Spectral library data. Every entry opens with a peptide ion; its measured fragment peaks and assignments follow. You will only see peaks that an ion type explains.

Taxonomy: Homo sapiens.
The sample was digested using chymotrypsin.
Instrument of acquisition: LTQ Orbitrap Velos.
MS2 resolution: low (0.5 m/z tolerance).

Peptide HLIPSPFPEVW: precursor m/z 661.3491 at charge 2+
205.05 5 y1
251.24 3 b2
346.44 9 b3-H2O
364.35 11 b3
530.25 45 y4
531.25 6 y4 13C
559.41 100 b10(2+)
617.51 4 a6
652.20 26 prec-H2O(2+)
774.53 18 y6
775.50 3 y6 13C
792.54 59 b7
793.53 9 b7 13C
958.59 29 y8
959.68 9 y8 13C
1018.69 19 b9
1117.69 64 b10
1118.68 19 b10 13C
Conf.: confident, 99%

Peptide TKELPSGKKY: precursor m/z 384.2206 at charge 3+
135.99 4 imm. Y
182.07 3 y1
212.15 3 b2-H2O
230.14 6 b2
340.47 14 y6(2+)
359.28 3 b3
378.50 100 prec-H2O(3+)
396.99 7 y7(2+)
452.44 27 y8-H2O(2+)
461.45 61 y8(2+)
472.35 4 b4
485.53 10 b9(2+)
525.50 9 y9(2+)
582.24 4 y5
679.44 7 y6
680.44 3 y6 13C
Conf.: confident, 99%

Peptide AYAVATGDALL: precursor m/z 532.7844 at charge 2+
306.27 5 b3
377.32 5 a4
405.29 13 b4
458.21 5 b5-H2O
476.23 17 b5
488.34 16 y5
489.40 6 y5 13C
523.82 100 prec-H2O(2+)
577.30 14 b6
589.42 20 y6
660.46 28 y7
820.51 4 b9
915.58 7 b10-H2O
933.56 30 b10
Conf.: confident, 99%